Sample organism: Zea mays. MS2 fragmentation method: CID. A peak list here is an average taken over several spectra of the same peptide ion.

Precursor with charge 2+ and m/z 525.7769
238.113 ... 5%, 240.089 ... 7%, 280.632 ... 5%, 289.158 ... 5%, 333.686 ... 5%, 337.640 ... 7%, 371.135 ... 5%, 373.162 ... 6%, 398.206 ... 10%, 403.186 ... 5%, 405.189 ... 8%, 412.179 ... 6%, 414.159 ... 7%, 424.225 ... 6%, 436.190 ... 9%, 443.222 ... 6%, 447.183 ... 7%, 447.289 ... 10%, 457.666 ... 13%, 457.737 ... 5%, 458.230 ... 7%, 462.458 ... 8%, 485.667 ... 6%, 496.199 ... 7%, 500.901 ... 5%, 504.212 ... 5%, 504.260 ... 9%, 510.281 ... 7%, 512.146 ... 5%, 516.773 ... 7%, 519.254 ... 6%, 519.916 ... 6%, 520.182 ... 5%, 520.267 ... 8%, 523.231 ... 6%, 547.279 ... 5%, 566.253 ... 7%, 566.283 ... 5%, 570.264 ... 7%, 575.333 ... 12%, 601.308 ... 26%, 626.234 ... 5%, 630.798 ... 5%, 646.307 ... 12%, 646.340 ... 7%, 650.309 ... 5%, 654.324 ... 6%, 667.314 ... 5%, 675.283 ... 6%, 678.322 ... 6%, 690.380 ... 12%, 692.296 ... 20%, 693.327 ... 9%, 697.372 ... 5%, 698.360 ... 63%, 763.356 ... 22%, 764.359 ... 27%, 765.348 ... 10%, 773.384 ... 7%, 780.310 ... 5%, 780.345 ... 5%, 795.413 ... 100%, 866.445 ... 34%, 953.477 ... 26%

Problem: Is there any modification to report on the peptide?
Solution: No, there is none to report.

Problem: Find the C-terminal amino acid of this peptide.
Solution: Lysine, symbol K.

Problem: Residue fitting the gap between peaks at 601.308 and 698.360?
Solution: The gap amounts to 97.052; the matching residue is proline (P) at residue mass 97.053.

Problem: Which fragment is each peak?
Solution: y3 at 405.189 | y4 at 504.260 | y5 at 601.308 | y6 at 698.360 | y7 at 795.413 | y7^2 at 398.206 | y8 at 866.445 | y9 at 953.477 | b6 at 547.279 | b7 at 646.340 | b3-18 at 238.113 | internal PPPVE at 520.267

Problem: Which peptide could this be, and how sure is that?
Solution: PSAPPPVEEK
Estimated confidence: confident

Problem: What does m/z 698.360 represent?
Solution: mz=698.360; ion=y6; description=the last 6 residues (PPVEEK), charge 1+

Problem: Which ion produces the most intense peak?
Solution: Identity of m/z 795.413: y7 - the last 7 residues (PPPVEEK), charge 1+.

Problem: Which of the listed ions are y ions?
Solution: y3, y4, y5, y6, y7, y8 and y9.

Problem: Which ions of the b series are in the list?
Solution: b6 and b7.